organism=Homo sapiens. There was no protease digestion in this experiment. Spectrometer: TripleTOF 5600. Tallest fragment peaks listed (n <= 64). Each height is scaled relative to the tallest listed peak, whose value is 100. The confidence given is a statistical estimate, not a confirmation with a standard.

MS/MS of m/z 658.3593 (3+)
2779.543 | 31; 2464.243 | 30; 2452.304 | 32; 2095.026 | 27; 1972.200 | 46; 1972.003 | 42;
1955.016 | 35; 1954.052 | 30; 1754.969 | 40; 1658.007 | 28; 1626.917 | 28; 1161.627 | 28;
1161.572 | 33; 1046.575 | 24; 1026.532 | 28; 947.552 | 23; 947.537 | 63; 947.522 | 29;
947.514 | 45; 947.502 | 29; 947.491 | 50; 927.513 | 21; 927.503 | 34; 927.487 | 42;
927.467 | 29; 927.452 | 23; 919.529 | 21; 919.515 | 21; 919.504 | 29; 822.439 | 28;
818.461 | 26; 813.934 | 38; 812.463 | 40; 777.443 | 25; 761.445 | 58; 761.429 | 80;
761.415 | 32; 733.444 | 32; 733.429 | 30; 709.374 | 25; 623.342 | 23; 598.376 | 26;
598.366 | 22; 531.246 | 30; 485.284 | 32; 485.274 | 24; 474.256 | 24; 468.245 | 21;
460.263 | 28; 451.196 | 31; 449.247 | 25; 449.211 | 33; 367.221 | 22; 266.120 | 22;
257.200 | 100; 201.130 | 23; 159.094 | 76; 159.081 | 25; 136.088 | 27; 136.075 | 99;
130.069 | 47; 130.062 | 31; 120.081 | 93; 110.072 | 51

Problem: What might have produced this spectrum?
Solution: LSQRLYWVDSKLHQLS
Chance of being right: 99%
Competing matches: nothing close

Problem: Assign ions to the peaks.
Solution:
110.07: H immonium
136.08: Y immonium
159.09: W immonium
201.13: b2
449.21: YWV internal
468.25: b4-NH3
474.26: b7^2
485.28: b4
598.37: b5
733.43: a6
761.43: b6
812.46: y7
813.93: b13^2
919.52: a7
927.49: y8
947.51: b7
1026.53: y9
1046.58: b8
1161.63: b9
1626.92: b13
1754.97: b14

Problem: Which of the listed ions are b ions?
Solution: b2, b4, b5, b6, b7, b8, b9, b13 and b14.